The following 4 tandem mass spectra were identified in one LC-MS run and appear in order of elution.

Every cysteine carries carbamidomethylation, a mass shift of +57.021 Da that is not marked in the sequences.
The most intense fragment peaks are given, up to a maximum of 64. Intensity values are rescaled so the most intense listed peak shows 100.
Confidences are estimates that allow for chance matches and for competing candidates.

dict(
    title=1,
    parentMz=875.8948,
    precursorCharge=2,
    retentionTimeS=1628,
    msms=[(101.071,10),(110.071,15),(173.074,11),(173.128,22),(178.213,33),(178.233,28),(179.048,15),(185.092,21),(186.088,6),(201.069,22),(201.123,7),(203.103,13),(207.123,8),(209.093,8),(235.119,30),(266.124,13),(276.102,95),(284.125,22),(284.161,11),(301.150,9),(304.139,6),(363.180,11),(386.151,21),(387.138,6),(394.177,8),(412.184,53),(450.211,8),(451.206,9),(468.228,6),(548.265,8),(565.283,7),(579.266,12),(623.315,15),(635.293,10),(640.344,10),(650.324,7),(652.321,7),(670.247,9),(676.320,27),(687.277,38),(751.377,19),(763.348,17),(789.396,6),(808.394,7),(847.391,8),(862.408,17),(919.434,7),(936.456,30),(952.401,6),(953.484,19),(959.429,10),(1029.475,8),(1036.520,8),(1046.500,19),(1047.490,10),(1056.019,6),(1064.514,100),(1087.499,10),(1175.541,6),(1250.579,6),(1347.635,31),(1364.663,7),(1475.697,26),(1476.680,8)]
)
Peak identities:
101.071 Imm-Q
110.071 Imm-H
173.128 TV-CO internal
179.048 y1
185.092 b2-H2O
186.088 QG internal
201.123 TV internal
203.103 b2
207.123 PH-CO internal
235.119 PH internal
266.124 HQ internal
276.102 y2
284.125 PGE internal
284.161 b3-H2O
363.180 PHQ internal
386.151 y3-H2O
387.138 y3-NH3
412.184 QPGE internal
450.211 SPHQ internal
451.206 HQGQ internal
623.315 b6
670.247 y6-NH3
676.320 PHQGQQ internal
687.277 y6
751.377 b7
808.394 b8
919.434 b9-NH3
936.456 b9
1036.520 a10
1046.500 b10-H2O
1047.490 b10-NH3
1064.514 b10
1347.635 b13
1475.697 b14
Sequences that fit:
1) TTVSPHQGQQPGEQPC | 99%
Modified residues: only the fixed ones
Explained intensity: 70%
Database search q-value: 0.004

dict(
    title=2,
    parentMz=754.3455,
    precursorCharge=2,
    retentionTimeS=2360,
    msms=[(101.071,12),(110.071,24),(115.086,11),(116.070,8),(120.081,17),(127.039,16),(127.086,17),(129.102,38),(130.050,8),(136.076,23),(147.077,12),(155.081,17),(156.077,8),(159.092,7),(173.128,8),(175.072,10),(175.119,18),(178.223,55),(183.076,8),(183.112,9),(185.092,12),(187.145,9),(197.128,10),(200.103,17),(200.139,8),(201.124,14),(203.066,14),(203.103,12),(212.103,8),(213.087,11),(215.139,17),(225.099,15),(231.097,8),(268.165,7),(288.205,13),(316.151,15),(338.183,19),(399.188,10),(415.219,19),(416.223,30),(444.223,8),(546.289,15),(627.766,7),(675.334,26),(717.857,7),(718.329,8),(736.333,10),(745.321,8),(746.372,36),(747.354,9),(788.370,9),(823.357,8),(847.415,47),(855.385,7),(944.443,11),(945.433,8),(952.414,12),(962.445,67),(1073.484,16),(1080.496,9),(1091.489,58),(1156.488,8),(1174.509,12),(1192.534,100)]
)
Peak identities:
175.072 a2
175.119 y1
187.145 IT-CO internal
197.128 IT-H2O internal
203.066 b2
203.103 TE-CO internal
213.087 TE-H2O internal
215.139 IT internal
231.097 TE internal
288.205 y2
316.151 b3
399.188 b4-H2O
546.289 y4
675.334 y5
746.372 y6
847.415 y7
944.443 y8-H2O
962.445 y8
1073.484 y9-H2O
1091.489 y9
1174.509 y10-H2O
1192.534 y10
Sequences that fit:
1) SDITEDTAEEEIR | 99%
Modified residues: none
Explained intensity: 49%
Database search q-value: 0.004

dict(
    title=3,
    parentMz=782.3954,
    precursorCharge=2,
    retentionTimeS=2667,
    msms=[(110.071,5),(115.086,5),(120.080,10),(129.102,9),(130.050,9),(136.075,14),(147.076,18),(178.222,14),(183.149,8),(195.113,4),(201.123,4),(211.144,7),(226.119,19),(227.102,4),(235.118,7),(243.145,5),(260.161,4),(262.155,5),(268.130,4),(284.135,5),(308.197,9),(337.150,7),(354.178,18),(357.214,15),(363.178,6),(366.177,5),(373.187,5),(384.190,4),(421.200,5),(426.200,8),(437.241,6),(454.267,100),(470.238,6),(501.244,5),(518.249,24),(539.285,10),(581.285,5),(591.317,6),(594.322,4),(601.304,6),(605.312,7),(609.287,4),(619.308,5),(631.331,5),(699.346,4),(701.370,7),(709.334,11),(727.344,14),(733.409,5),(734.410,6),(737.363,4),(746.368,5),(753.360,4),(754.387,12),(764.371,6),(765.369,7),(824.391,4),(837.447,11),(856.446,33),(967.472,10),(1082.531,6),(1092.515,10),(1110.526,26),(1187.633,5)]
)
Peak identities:
120.080 Imm-F
130.050 y1-NH3
136.075 Imm-Y
147.076 y1
183.149 PL-CO internal
195.113 PP internal
211.144 PL internal
243.145 KGG internal
260.161 y2
308.197 PPL internal
357.214 y3
384.190 PGGTA internal
437.241 y4-NH3
454.267 y4
699.346 a7
709.334 b7-H2O
727.344 b7
824.391 b8
837.447 y9
1082.531 a12
1092.515 b12-H2O
1110.526 b12
Sequences that fit:
1) SKGGSFYPGGTAPPLQ | 90%
Modified residues: none
Explained intensity: 48%
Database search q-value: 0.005

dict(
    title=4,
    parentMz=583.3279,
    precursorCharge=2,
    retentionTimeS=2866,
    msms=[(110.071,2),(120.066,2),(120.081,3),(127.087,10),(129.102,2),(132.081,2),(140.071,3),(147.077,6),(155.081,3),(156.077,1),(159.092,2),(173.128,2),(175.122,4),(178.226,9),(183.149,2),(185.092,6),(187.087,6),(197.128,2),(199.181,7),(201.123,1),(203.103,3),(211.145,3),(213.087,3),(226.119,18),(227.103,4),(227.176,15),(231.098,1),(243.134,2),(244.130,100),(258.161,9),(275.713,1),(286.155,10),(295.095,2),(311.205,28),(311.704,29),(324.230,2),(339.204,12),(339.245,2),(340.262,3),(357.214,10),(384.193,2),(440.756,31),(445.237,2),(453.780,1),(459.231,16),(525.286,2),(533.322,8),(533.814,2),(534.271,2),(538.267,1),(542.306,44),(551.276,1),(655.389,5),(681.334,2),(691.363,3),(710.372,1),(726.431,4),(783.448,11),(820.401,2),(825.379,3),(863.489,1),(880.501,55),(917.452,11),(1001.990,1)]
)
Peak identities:
159.092 Imm-W
175.122 y1
226.119 PGA internal
258.161 a2
286.155 b2
339.204 PGAL internal
440.756 y10²⁺
542.306 y6
655.389 y7
726.431 y8
783.448 y9
880.501 y10
Sequences that fit:
1) VWPGALPGGGVR | 98%
Modified residues: none
Explained intensity: 38%
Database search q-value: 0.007

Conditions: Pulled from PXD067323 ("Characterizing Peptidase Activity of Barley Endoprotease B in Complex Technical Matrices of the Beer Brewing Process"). The study covers Hordeum vulgare subsp. vulgare and Komagataella phaffii. Barley, malt, wort and beer extracts buffer-exchanged (10 kDa), incubated with r-HvEPB or water (42 °C, 24 h), heat-inactivated; <10 kDa peptidome permeate collected, dried; LC-MS/MS on Orbitrap Fusion Lumos. These peptides were analyzed without prior protease digestion. Note that the data were acquired on Orbitrap Fusion Lumos with HCD fragmentation.